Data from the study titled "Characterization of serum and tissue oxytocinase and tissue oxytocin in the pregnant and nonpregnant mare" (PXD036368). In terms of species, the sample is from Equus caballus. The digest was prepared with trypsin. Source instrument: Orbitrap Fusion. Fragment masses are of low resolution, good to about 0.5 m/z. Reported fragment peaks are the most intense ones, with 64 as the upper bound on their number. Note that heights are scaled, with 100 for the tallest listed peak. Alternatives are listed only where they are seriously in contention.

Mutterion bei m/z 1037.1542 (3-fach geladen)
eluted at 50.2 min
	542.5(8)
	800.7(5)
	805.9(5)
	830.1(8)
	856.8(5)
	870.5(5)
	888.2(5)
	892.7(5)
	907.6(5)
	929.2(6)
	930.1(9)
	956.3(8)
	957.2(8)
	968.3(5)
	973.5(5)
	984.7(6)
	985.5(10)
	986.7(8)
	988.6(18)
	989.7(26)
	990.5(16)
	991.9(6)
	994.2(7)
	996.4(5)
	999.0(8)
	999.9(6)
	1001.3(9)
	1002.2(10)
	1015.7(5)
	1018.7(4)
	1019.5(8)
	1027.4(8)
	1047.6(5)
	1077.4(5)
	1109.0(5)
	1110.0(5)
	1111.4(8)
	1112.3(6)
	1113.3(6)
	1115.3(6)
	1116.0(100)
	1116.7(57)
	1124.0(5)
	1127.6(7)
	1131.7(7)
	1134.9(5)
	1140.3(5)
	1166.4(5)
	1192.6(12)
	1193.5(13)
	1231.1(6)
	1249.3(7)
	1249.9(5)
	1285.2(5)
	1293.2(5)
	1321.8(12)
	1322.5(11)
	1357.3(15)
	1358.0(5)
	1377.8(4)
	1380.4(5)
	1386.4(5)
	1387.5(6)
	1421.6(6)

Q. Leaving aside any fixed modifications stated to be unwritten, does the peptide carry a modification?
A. Yes. The peptide carries the following: oxidation on M11.

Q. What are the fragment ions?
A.
542.5,y4
956.3,y8
1027.4,y9
973.5,y17^2+
1111.4,y19^2+
1193.5,y20^2+
1293.2,y22^2+
1321.8,y23^2+
1357.3,y24^2+
1421.6,y25^2+
1380.4,b13
985.5,b18^2+
1077.4,b20^2+
1192.6,b22^2+

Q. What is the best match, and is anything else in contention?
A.
1) GPLEAGSLYEM(ox)DTKFQGELADDLAGFYR (prob. 99%)

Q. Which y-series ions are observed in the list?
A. y4, y8, y9, y17, y19, y20, y22, y23, y24 and y25.